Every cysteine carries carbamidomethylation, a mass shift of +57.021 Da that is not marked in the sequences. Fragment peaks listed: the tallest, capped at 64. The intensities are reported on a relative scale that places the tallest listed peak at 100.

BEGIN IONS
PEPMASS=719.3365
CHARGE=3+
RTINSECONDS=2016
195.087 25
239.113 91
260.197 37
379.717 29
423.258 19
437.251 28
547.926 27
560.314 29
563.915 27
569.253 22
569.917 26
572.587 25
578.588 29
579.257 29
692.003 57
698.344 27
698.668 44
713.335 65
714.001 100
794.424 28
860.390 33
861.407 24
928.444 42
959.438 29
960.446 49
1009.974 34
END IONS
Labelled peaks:
260.197  y2+ +IK
423.258  y3+ +Y
560.314  y4+ +H
794.424  y6+ +SF
860.390  y13++
959.438  y15++ +VV
1009.974  y16++ +T
239.113  b2+ +HT
437.251  b4+ +VV
379.717  b7++ +HLA
713.335  precursor-H2O+++
Shortlist:
#1 HTVVHLACM[+15.9949]CHSFHYIK	almost certain
PTMs: oxidation on M9 | Share of listed intensity explained: 43% | Protein: Very-long-chain enoyl-CoA reductase (Tecr, Q9CY27) | Residues: 124-140 | Measured neutral mass: 2154.988 Da | Stretches of unproven order: H5-A7, C8-H11, S12-F13, I16-K17

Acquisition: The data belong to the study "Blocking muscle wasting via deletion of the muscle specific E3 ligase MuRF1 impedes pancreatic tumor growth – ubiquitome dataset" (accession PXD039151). The sample is from Mus musculus. The study asks whether the muscle-specific E3 ubiquitin ligase MuRF1 is required for muscle wasting caused by pancreatic cancer. Wild-type and MuRF1 knockout mice received orthotopic KPC pancreatic tumor cells or saline (sham), and tibialis anterior muscles were collected over tumor progression. This dataset covers the ubiquitinome, measured on pooled muscle samples per group. Protease for the digest: trypsin. The fragmentation method was HCD, and the measurements were made on Orbitrap Fusion Lumos.